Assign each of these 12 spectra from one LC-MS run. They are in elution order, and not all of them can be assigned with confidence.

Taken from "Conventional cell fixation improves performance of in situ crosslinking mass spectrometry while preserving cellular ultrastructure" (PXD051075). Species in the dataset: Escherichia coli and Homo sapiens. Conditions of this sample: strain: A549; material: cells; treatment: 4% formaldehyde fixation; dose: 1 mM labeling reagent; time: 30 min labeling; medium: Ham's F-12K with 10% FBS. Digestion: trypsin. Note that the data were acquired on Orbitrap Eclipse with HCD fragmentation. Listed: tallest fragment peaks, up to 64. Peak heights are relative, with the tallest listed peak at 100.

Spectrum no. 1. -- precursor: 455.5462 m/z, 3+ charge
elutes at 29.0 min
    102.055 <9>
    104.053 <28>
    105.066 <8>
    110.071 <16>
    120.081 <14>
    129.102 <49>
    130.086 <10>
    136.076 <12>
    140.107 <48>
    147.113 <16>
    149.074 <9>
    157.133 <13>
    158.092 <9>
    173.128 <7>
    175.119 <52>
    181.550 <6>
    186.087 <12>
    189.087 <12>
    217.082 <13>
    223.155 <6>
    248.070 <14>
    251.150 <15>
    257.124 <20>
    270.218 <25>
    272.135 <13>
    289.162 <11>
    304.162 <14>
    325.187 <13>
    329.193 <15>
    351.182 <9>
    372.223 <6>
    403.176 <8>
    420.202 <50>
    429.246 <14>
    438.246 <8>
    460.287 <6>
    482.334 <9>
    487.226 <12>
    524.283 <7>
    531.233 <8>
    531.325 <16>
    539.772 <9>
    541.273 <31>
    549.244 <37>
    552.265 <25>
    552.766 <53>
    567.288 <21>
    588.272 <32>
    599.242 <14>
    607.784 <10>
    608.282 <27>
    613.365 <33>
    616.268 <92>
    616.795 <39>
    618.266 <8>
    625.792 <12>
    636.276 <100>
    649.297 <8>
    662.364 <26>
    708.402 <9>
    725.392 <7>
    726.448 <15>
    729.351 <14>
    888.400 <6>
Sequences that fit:
  NTRN[Deamidated]EISEMNR (prob. 60%)
  N[Deamidated]TRNEISEMNR (prob. 25%)
Protein's organism: Homo sapiens
Fragment annotation, taking the likeliest candidate:
E immonium	102.055
M immonium	104.053
y1-NH3	158.092
y1	175.119
y2-NH3	272.135
y2	289.162
y3-NH3	403.176
y3	420.202
b4	487.226
y4-H2O	531.233
y4	549.244
a5	588.272
b5-NH3	599.242
b5	616.268
y5-H2O	618.266
y10^2	625.792
y5	636.276
b6	729.351

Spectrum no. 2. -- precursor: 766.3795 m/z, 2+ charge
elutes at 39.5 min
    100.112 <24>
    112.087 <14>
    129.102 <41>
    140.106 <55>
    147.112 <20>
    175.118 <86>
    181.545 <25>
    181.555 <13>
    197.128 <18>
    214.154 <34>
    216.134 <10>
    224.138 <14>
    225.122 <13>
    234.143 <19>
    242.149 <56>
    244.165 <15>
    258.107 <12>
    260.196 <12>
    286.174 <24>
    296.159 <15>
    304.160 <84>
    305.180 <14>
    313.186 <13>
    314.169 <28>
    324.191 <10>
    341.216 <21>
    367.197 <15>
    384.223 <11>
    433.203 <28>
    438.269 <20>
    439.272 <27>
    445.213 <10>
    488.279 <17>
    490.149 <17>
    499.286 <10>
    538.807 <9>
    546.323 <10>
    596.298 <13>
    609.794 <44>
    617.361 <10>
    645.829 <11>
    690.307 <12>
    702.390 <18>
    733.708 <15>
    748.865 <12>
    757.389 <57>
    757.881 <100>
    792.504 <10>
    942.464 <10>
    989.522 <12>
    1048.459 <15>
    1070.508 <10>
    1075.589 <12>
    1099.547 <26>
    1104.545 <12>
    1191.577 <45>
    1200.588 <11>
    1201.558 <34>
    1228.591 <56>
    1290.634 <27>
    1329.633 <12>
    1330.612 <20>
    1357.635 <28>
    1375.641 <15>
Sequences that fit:
  K[Propionyl]EMQLRQEEER (prob. 80%)
  [Propionyl]-KEMQLRQEEER (prob. 5%)
Protein's organism: Homo sapiens
Fragment annotation, taking the likeliest candidate:
R-NH3 immonium	112.087
y1	175.118
internal QL-CO	214.154
internal QL	242.149
internal QE	258.107
a2	286.174
b2-H2O	296.159
y2	304.160
b2	314.169
y3	433.203
b3	445.213
y9^2	609.794
y5	690.307
y7-NH3	942.464
y8-NH3	1070.508
b8	1099.547
y9-NH3	1201.558
b9	1228.591
a10	1329.633
y10-NH3	1330.612
b10	1357.635

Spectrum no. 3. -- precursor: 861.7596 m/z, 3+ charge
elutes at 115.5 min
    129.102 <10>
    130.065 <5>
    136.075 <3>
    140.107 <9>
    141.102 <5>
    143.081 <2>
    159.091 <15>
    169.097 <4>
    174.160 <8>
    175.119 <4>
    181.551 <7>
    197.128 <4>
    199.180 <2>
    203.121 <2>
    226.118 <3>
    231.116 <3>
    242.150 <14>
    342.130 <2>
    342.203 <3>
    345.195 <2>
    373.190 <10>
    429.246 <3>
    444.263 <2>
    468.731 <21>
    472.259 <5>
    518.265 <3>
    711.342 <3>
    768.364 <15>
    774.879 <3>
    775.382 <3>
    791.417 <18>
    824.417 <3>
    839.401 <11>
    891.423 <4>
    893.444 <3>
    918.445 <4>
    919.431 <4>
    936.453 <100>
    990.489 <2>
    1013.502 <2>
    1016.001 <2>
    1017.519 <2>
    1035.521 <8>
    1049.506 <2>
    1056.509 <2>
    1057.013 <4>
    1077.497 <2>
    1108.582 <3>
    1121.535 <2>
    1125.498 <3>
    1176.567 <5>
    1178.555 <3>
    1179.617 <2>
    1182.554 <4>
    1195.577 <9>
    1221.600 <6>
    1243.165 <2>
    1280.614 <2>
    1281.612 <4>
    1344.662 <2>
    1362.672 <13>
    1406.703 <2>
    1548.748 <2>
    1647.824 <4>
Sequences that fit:
  AAVMVYDDANKK[Propionyl]WVPAGGSTGFSR (prob. 85%)
Matched intensity: 71%
Bonds covered: 12 of 23
Protein's organism: Homo sapiens
Fragment annotation:
Y immonium	136.075
internal PA-CO	141.102
b2	143.081
W immonium	159.091
internal PA	169.097
y1	175.119
internal VP	197.128
internal VM-CO	203.121
internal PAG	226.118
internal VM	231.116
b3	242.150
a4	345.195
b4	373.190
a5	444.263
y10^2	468.731
b5	472.259
y11^2	518.265
y7	711.342
y8	768.364
b13^2	774.879
b13^2 isotope	775.382
b14^2	824.417
y9	839.401
y10-H2O	918.445
y10-NH3	919.431
y10	936.453
y11-H2O	1017.519
y11	1035.521
y19^2	1056.509
y19^2 isotope	1057.013
b11	1178.555
y12	1221.600
b12-H2O	1344.662
b12	1362.672
b13	1548.748
b14	1647.824

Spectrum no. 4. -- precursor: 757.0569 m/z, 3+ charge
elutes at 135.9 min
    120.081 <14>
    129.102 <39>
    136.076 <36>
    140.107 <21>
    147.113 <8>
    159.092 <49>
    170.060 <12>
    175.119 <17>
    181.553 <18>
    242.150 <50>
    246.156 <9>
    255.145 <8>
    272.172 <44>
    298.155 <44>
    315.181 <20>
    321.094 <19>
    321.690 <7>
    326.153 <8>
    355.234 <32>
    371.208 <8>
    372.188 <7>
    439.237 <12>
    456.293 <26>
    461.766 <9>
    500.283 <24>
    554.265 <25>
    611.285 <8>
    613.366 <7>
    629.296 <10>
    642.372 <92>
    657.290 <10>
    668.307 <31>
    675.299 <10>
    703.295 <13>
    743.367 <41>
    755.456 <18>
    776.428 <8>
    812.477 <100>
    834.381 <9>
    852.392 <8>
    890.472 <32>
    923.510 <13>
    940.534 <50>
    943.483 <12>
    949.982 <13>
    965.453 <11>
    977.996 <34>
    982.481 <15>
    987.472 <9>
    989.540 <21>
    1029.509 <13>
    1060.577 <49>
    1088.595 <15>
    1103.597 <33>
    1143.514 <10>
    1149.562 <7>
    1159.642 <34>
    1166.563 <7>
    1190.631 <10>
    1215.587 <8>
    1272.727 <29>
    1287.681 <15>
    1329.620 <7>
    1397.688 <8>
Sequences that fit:
  WKPPMIDNPSYQGIWK[Propionyl]PR (prob. 90%)
Matched intensity: 53%
Bonds covered: 12 of 17
Protein's organism: Homo sapiens
Fragment annotation:
Y immonium	136.076
W immonium	159.092
y1	175.119
b4^2	255.145
y2	272.172
b2-NH3	298.155
b2	315.181
y4^2	321.690
internal PPM	326.153
internal WK[Propionyl]	371.208
internal PPMI	439.237
y3	456.293
internal PPMID	554.265
y4	642.372
internal PPMIDN	668.307
y5	755.456
y6	812.477
y7-NH3	923.510
y7	940.534
b8-NH3	965.453
y16^2	977.996
b8	982.481
y8	1103.597
b10	1166.563
y9	1190.631
y10	1287.681
b11	1329.620

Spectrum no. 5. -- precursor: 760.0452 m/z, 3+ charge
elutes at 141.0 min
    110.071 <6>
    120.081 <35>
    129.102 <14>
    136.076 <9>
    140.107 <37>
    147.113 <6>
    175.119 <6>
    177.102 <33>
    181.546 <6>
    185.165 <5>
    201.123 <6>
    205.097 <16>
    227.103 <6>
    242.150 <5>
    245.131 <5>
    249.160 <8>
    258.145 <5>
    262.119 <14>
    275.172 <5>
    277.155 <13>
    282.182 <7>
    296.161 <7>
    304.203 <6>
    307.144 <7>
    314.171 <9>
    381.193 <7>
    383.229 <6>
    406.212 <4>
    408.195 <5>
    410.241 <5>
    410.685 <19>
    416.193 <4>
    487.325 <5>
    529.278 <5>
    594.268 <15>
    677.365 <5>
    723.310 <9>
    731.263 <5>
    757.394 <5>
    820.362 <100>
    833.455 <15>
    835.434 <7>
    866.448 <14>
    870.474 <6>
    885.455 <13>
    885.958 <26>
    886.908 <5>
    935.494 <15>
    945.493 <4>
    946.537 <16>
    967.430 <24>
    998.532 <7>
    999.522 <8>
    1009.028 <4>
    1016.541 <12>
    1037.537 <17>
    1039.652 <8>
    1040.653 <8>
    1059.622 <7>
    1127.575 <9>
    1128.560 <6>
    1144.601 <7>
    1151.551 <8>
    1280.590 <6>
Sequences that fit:
  GAPK[Propionyl]TC[Carbamidomethyl]TLLEK[Propionyl]FPETTGC[Carbamidomethyl]R (prob. 85%)
Matched intensity: 37%
Bonds covered: 9 of 18
Protein's organism: Homo sapiens
Fragment annotation:
F immonium	120.081
y1	175.119
internal PK[Propionyl]T	383.229
b4	410.241
y7^2	410.685
y5	594.268
y6	723.310
internal PK[Propionyl]TC[Carbamidomethyl]TL	757.394
y7	820.362
b8	885.455
y8	967.430
b9	998.532
b10	1127.575
y9	1151.551
y10	1280.590

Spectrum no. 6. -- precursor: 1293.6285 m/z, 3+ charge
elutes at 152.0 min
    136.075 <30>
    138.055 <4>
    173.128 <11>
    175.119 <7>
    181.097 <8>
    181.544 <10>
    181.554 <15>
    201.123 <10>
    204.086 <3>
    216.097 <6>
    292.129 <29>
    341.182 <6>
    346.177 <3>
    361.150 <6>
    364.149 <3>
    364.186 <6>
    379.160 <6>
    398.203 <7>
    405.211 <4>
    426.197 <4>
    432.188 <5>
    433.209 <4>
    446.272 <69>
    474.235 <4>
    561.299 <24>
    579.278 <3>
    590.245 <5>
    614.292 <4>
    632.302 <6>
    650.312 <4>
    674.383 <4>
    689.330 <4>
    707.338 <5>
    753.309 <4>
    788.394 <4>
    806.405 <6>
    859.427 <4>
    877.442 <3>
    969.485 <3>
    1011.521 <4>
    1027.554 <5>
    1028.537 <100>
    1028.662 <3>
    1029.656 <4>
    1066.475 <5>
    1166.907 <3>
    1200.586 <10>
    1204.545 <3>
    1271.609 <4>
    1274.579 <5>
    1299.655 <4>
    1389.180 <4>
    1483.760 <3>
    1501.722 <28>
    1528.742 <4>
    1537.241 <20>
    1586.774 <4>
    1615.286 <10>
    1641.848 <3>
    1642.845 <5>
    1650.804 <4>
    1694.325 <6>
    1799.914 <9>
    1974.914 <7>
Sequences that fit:
  SLYQSAGVAPESFEYIEAHGTGTK[Carbamidomethyl]VGDPQELNGITR (prob. 30%)
  SLYQSAGVAPESFEYIEAHGTGTKVGD[Carbamidomethyl]PQELNGITR (prob. 5%)
Fragment annotation, taking the likeliest candidate:
Y immonium	136.075
a2	173.128
y1	175.119
b2	201.123
internal QS	216.097
internal YQ	292.129
b3-H2O	346.177
internal YQS-H2O	361.150
internal ESF	364.149
b3	364.186
internal YQS	379.160
internal LYQ	405.211
y4	446.272
b4-H2O	474.235
b5	579.278
internal PESFE	590.245
b6-H2O	632.302
b6	650.312
b7-H2O	689.330
b7	707.338
internal PESFEY	753.309
b8-H2O	788.394
b8	806.405
b9-H2O	859.427
b9	877.442
y9	1027.554
y27^2	1501.722
y28-NH3^2	1528.742
y28^2	1537.241
y29^2	1586.774
y30^2	1615.286
y15	1641.848
y15 isotope	1642.845
y31^2	1650.804
y32^2	1694.325
y17	1799.914

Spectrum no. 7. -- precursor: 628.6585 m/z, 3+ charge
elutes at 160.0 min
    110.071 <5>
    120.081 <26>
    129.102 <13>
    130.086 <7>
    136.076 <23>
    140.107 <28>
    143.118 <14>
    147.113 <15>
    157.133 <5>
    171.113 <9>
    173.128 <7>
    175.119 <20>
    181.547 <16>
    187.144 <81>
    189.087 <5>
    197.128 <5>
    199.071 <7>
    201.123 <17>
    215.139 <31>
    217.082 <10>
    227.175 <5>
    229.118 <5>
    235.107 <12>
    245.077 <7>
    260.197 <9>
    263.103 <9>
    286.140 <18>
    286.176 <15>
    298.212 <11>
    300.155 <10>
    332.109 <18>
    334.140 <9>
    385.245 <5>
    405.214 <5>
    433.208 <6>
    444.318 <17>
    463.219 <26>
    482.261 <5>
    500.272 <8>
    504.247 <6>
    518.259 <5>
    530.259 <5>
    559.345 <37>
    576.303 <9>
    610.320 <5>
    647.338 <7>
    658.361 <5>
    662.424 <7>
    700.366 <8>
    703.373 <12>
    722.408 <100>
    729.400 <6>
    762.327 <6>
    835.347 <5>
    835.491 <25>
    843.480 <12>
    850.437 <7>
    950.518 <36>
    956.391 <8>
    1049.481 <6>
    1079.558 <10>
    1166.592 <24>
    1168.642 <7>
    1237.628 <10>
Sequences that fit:
  TIAVDFASEDIYDK[Propionyl]IK (prob. 90%)
Matched intensity: 80%
Bonds covered: 14 of 15
Protein's organism: Homo sapiens
Fragment annotation:
F immonium	120.081
y1-H2O	129.102
y1-NH3	130.086
Y immonium	136.076
internal AV-CO	143.118
y1	147.113
internal AV	171.113
a2	187.144
internal SE-CO	189.087
b2-H2O	197.128
internal SE-H2O	199.071
internal DI-CO	201.123
b2	215.139
internal SE	217.082
internal DI	229.118
internal DF-CO	235.107
internal ED	245.077
y2	260.197
internal DF	263.103
internal AVD	286.140
b3	286.176
internal K[Propionyl]I	298.212
internal DK[Propionyl]	300.155
internal SED	332.109
internal DFA	334.140
b4	385.245
internal AVDF	433.208
y3	444.318
internal YDK[Propionyl]	463.219
b5-H2O	482.261
b5	500.272
y4	559.345
internal IYDK[Propionyl]	576.303
y10-H2O^2	610.320
b6	647.338
b7-H2O	700.366
y5	722.408
y6	835.491
y7	950.518
b10	1049.481
y8	1079.558
y9	1166.592
y10	1237.628

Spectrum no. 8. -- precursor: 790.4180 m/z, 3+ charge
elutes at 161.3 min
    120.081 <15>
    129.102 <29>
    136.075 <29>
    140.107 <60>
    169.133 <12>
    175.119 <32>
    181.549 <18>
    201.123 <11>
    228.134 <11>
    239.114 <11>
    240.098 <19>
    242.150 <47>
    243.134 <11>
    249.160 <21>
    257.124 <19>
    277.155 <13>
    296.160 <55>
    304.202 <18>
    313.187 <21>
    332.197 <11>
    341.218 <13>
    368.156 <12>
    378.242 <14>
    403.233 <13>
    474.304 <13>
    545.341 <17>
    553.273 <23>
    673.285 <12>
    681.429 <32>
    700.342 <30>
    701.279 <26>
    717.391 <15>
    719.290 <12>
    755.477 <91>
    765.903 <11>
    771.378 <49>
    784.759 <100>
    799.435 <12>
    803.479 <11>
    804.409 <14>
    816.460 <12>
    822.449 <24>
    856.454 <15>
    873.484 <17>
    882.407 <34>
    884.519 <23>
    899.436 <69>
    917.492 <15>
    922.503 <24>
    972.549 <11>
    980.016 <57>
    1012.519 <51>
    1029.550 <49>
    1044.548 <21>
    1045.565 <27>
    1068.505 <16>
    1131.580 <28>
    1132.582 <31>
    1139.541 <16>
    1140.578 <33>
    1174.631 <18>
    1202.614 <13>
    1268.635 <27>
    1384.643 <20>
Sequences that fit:
  K[Propionyl]FANSLVGVQQQLQAFNTYR isolated at M+1 (prob. 75%)
Fragment annotation:
F immonium	120.081
Y immonium	136.075
y1	175.119
a2	304.202
internal LQA	313.187
b2	332.197
b3	403.233
y4	553.273
y5	700.342
b6	717.391
y6	771.378
b14^2	799.435
b7	816.460
b8-NH3	856.454
b8	873.484
y7-NH3	882.407
y7	899.436
b9	972.549
y8	1012.519
y9	1140.578
y10	1268.635

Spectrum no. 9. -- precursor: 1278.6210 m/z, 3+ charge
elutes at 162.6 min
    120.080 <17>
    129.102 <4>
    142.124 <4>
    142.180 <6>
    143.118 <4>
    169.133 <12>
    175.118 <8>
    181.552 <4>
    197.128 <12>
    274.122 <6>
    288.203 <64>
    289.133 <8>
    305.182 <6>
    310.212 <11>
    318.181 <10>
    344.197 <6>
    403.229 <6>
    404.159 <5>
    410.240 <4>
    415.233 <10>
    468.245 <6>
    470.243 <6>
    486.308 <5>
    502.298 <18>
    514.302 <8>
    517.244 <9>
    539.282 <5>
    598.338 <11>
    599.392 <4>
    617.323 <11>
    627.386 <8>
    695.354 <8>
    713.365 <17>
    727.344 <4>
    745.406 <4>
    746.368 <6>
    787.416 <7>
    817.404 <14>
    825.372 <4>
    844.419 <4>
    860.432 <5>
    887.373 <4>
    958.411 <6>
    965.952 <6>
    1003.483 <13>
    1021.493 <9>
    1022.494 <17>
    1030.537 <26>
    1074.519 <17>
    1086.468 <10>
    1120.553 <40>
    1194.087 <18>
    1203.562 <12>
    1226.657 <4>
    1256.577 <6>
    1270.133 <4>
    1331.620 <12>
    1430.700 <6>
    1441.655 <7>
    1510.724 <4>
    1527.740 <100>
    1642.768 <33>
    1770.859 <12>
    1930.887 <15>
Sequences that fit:
  ISSDLDGHPVPK[Propionyl]QAFTDVATGSLGQGLGAAC[Carbamidomethyl]GMAYTGK (prob. 30%)
Fragment annotation:
F immonium	120.080
y1-H2O	129.102
y3	305.182
y4	468.245
y5	539.282
y7	727.344
b8	825.372
y8	887.373
y9	958.411
b10-H2O	1003.483
b10	1021.493
y11	1086.468
y13	1256.577
y15	1441.655

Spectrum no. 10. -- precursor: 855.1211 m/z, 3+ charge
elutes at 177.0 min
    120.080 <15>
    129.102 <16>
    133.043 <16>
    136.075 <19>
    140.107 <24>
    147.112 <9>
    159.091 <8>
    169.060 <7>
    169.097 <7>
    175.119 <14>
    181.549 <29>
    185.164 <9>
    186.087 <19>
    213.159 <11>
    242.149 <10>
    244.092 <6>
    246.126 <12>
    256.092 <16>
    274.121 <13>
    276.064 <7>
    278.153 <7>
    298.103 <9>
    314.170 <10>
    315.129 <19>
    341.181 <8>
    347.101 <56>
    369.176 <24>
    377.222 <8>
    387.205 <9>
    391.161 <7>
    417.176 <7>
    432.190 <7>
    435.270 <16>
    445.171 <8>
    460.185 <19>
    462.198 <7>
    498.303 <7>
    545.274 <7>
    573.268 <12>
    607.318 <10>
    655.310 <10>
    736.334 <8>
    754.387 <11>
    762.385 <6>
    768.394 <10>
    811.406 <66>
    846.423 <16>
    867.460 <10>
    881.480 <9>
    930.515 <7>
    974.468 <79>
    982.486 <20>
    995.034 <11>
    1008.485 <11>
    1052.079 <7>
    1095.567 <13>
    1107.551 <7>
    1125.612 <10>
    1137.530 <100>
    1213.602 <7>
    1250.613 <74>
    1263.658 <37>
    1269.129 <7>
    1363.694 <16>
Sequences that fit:
  ANEFLEVGKK[Propionyl]QPALDVLYDVMK (prob. 50%)
  ANEFLEVGK[Propionyl]KQPALDVLYDVMK (prob. 40%)
Protein's organism: Homo sapiens
Fragment annotation, taking the likeliest candidate:
F immonium	120.080
y1-H2O	129.102
Y immonium	136.075
y1	147.112
b2-NH3	169.060
b2	186.087
y2	278.153
b3-NH3	298.103
b3	315.129
y3	377.222
internal NEF	391.161
b4-NH3	445.171
b4	462.198
internal GKK[Propionyl]Q	498.303
y5	655.310
y6	768.394
y7	867.460
y16^2	930.515
y8	982.486
y17^2	995.034
y9	1095.567
y11	1263.658

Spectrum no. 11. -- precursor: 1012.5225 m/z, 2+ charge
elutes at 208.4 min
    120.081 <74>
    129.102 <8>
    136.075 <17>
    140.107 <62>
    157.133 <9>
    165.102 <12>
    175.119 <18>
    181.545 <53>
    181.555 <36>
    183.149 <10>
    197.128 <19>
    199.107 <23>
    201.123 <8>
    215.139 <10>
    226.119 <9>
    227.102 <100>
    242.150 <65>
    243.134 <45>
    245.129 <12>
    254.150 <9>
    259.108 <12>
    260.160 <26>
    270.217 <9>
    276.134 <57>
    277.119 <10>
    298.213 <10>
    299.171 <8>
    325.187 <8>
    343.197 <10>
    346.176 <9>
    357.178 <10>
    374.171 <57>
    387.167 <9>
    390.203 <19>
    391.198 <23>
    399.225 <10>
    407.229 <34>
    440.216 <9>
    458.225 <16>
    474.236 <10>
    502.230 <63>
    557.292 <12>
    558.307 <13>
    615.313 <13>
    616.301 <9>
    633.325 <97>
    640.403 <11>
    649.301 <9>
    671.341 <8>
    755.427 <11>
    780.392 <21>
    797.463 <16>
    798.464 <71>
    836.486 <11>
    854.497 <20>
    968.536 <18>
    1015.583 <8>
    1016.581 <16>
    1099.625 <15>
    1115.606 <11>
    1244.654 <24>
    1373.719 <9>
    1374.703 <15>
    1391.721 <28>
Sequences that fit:
  K[Propionyl]LTGK[Propionyl]DVNFEFPEFQL (prob. 45%)
  [Propionyl]-KLTGK[Propionyl]DVNFEFPEFQL (prob. 40%)
Protein's organism: Homo sapiens
Fragment annotation, taking the likeliest candidate:
F immonium	120.081
a1	157.133
y2-H2O	242.150
y2-NH3	243.134
y2	260.160
a2	270.217
b2	298.213
internal TGK[Propionyl]-H2O	325.187
internal TGK[Propionyl]	343.197
internal GK[Propionyl]D	357.178
internal EFP	374.171
y3-NH3	390.203
internal K[Propionyl]DV	399.225
y3	407.229
internal TGK[Propionyl]D	458.225
internal PEFQ	502.230
b9^2	558.307
y5-H2O	615.313
y5-NH3	616.301
y5	633.325
b5	640.403
b6	755.427
y6	780.392
b7-H2O	836.486
b7	854.497
b8	968.536
b9	1115.606
b10	1244.654
b11-H2O	1373.719
b11-NH3	1374.703
b11	1391.721

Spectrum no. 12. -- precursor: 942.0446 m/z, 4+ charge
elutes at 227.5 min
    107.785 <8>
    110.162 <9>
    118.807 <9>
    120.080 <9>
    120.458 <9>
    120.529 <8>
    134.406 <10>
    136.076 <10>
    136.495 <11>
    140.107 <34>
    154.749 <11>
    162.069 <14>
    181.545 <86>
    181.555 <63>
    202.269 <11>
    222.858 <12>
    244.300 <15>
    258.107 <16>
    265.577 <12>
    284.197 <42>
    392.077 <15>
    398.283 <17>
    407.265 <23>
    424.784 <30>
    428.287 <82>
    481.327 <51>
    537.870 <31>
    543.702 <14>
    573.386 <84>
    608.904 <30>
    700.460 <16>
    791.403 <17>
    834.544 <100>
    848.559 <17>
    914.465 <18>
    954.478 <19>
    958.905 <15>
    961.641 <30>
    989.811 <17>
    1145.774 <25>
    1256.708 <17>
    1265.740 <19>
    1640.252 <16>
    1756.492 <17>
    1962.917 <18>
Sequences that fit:
  VK[Propionyl]PIVAK[Propionyl]LIAALSTPSQQVQESVASC[Carbamidomethyl]LPPLVPAIK (prob. 35%)
Fragment annotation:
internal QE	258.107
b2	284.197
internal PPLV	407.265
b7^2	424.784
y4	428.287
b8^2	481.327
b9^2	537.870
b10^2	573.386
b11^2	608.904
y8	834.544
b7	848.559
b8	961.641
b10	1145.774
y12	1265.740